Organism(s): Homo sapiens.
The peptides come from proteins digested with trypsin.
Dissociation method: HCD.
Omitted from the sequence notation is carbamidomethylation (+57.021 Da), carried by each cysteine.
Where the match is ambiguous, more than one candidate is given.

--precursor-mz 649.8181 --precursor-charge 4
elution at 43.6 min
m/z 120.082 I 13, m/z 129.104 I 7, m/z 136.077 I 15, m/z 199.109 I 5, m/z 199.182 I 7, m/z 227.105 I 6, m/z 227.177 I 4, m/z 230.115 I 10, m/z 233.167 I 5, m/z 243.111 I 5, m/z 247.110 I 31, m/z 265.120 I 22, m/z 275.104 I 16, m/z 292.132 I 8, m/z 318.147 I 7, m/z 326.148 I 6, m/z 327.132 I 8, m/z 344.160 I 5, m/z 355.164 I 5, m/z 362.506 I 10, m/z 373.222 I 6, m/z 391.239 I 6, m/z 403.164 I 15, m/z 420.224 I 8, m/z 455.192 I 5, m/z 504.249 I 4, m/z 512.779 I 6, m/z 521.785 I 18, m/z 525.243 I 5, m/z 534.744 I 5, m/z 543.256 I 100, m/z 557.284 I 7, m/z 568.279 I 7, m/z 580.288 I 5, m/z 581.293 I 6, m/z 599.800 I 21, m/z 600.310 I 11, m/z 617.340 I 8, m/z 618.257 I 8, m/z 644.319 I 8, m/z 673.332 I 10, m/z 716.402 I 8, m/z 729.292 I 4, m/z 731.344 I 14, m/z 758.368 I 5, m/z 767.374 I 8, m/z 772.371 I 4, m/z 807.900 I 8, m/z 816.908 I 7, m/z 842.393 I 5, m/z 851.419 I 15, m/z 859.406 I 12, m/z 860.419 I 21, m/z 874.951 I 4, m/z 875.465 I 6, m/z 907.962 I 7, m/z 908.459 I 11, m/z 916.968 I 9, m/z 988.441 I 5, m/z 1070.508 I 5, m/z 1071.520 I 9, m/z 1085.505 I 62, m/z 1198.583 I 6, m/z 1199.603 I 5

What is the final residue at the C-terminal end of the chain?
The residue is arginine (R).

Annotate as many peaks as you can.
420.22 y4
557.28 y5
644.32 y6
731.34 y7
859.41 y8
988.44 y9
1085.51 y10
543.26 y10++
362.51 y10+++
1198.58 y11
599.80 y11++
673.33 y12++
767.37 y14++
816.91 y15++
860.42 y16++
916.97 y17++
534.74 y10-NH3++
758.37 y14-H2O++
807.90 y15-H2O++
851.42 y16-H2O++
907.96 y17-H2O++
908.46 y17-NH3++
275.10 b2-H2O
403.16 b3-H2O
618.26 b5-H2O
265.12 a2
199.11 int. PE-CO
227.11 int. PE
230.12 int. TQ
243.11 int. QN
292.13 int. YQ
326.15 int. QNT-H2O
344.16 int. QNT
355.16 int. PEQ
120.08 imm F
136.08 imm Y

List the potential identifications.
1. EYQNTQLSVSTFLPEQSSHGTSR, probability 0.99

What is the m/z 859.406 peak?
mz=859.406; ion=y8; description=the last 8 residues (QSSHGTSR), charge 1+